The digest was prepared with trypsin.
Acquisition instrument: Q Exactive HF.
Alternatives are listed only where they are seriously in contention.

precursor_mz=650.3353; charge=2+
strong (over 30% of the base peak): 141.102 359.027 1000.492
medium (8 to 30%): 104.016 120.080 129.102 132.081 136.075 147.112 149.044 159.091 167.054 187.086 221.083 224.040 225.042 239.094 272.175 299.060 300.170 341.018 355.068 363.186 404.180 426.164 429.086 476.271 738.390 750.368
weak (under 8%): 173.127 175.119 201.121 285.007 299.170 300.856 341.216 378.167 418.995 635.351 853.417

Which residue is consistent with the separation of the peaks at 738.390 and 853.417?
The spacing of 115.027 matches aspartate (D), whose residue mass is 115.027.

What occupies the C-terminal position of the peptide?
That is lysine (K).

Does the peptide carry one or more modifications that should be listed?
The answer is no.

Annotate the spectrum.
y1 147.112 | y3 363.186 | y4 476.271 | y6 738.390 | y7 853.417 | y8 1000.492 | b2 300.170 | y1-18 129.102 | a2 272.175 | DYV internal 378.167 | FDY internal 426.164 | F immonium 120.080 | Y immonium 136.075 | W immonium 159.091

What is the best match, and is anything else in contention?
LWFDYVLSEK, 99%

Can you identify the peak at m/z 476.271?
m/z 476.271, ion y4, the last 4 residues (LSEK), charge 1+.